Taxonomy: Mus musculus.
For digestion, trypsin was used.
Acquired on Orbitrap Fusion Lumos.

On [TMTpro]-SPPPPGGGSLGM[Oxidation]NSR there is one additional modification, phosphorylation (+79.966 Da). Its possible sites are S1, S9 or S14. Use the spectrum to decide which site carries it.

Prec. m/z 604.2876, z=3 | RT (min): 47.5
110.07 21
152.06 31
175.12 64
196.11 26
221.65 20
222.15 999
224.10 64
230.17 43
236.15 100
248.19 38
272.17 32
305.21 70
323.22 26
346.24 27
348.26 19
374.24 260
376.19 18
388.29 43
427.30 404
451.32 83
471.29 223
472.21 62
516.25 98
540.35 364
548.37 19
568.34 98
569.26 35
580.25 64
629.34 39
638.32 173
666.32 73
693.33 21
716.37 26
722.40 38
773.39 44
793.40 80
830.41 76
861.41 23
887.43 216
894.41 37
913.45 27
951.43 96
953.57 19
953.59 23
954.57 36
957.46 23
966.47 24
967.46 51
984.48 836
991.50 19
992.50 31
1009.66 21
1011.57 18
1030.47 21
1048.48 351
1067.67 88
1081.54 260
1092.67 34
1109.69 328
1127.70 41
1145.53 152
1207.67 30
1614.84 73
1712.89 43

The site that agrees with y10 at 951.43, y11 at 1048.48 and y12 at 1145.53 is S1 and not S9. Placement on S1 fits y10 at 951.43, y11 at 1048.48 and y12 at 1145.53; placement on S14 does not. The position is S1, as in [TMTpro]-S[Phospho]PPPPGGGSLGM[Oxidation]NSR.

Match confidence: 99%
Fragment assignments: 984.48 (y11-64), 1048.48 (y11), 1081.54 (y12-64), 471.29 (b2-98), 887.43 (y10-64), 638.32 (a3), 1145.53 (y12), 516.25 (y5-64), 568.34 (b3-98), 951.43 (y10), 830.41 (y9-64), 666.32 (b3), 305.21 (whole tag), 580.25 (y5), 175.12 (y1), 472.21 (b1), 773.39 (y8-64), 629.34 (y6-64), 894.41 (y9), 569.26 (b2), 716.37 (y7-64), 693.33 (y6), 1030.47 (y11-18), 376.19 (y3)